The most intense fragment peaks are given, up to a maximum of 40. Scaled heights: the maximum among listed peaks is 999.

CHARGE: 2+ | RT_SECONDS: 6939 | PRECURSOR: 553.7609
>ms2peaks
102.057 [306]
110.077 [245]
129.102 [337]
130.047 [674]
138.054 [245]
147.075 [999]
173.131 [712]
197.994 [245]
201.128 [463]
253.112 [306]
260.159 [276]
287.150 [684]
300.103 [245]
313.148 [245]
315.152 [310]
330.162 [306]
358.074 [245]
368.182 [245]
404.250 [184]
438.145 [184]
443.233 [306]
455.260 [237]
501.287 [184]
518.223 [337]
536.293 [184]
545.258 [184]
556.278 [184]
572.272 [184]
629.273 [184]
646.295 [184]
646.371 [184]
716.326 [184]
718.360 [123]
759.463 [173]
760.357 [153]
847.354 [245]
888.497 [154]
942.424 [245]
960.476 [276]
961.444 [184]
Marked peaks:
y1	147.08
y2	260.16
b3	330.16
b5	518.22
b8	847.35
y1-NH3	130.05
y5-NH3	572.27
b9-H2O	942.42
a2	173.13
Top candidate: SLEGMQSNIQ - very strong, 99%
Modified residues: none
Elemental formula: C44H75N13O18S
Precursor error: -0.1 ppm
Intensity explained: 34%
Bond coverage: 4 of 9
Neutral mass: 1105.507 Da
Termini: one end was not made by the enzyme
Residues whose order the peaks leave open: S1-E3, G4-M5, Q6-N8

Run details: The peptides come from proteins digested with trypsin. Acquisition instrument: TripleTOF 5600.